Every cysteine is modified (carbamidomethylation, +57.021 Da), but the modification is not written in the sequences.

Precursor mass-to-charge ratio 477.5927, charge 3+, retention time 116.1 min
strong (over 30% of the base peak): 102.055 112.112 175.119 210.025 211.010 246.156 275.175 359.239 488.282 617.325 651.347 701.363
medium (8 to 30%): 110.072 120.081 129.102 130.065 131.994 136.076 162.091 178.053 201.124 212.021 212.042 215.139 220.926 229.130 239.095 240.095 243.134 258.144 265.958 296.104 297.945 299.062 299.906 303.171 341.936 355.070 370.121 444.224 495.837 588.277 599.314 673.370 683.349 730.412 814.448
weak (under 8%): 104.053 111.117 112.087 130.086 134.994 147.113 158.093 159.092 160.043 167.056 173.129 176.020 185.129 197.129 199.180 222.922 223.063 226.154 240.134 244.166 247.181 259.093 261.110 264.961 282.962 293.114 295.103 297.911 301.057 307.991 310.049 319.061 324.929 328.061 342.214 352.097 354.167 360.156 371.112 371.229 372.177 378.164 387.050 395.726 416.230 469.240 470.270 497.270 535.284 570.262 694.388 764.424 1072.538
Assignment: KEWSGLLEELAR - 0.99
Mods: none
Molecular formula: C64H103N17O20
Monoisotopic mass: 1429.7565 Da
Precursor error: -0.2 ppm
Intensity explained: 38%
Bonds covered: 9 of 11
Protein's organism: Homo sapiens
Measured neutral mass: 1429.756 Da
Stretches of unproven order: K1-E2, S4-G5
Peak annotations:
617.33 y5
488.28 y4
701.36 b6
359.24 y3
175.12 y1
246.16 y2
102.06 imm. E
588.28 b5
730.41 y6
599.31 y5-H2O
814.45 b7
229.13 y2-NH3
673.37 a6
444.22 b3
683.35 b6-H2O
258.14 b2
159.09 imm. W
158.09 y1-NH3
470.27 y4-H2O
354.17 internal-LEE-H2O
570.26 b5-H2O
342.21 y3-NH3
240.13 b2-H2O
416.23 a3
112.09 imm. R-NH3
371.23 internal-SGLL
1072.54 b9
372.18 internal-LEE

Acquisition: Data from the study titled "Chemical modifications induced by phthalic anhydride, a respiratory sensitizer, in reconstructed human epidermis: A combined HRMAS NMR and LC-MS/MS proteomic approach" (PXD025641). The sample was obtained from Homo sapiens. Conditions of this sample: material: reconstructed human epidermis. The protease here was trypsin. Acquisition was done on Q Exactive HF.